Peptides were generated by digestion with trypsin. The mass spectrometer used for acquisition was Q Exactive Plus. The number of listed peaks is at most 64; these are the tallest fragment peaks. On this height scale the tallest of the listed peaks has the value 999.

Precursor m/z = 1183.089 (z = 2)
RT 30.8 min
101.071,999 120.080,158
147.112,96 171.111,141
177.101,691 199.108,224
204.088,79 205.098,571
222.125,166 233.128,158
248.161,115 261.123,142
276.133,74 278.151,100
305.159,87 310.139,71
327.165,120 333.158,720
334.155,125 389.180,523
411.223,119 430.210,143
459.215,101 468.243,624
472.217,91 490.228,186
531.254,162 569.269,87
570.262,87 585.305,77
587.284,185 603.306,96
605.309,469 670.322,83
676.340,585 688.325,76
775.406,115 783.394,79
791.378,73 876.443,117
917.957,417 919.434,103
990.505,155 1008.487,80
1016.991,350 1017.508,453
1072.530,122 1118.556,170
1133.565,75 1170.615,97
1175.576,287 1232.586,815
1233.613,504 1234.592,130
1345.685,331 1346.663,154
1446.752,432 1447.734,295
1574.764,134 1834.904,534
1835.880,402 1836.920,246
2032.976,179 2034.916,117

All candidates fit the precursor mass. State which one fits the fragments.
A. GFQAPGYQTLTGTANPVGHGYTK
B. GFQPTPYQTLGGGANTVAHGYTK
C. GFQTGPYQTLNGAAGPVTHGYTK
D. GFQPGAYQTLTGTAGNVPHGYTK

Choice B (GFQPTPYQTLGGGANTVAHGYTK).

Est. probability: 0.99
Assignments: 101.07: immonium Q, 120.08: immonium F, 147.11: y1, 171.11: LG internal, 177.10: a2, 199.11: PT internal, 205.10: b2, 233.13: PY-CO internal, 248.16: y2, 261.12: PY internal, 276.13: FQ internal, 305.16: a3, 327.17: QPT internal, 333.16: b3, 389.18: PYQ internal, 411.22: y3, 430.21: b4, 468.24: y4, 490.23: TPYQ internal, 531.25: b5, 587.28: y5-H2O, 605.31: y5, 676.34: y6, 688.33: PTPYQT internal, 775.41: y7, 791.38: b7, 876.44: y8, 917.96: y18^2+, 919.43: b8, 990.51: y9, 1008.49: y20-NH3^2+, 1016.99: y20^2+, 1072.53: y21-NH3^2+, 1118.56: y11, 1133.57: b10, 1175.58: y12, 1232.59: y13, 1345.69: y14, 1446.75: y15, 1574.76: y16, 1834.90: y18, 2032.98: y20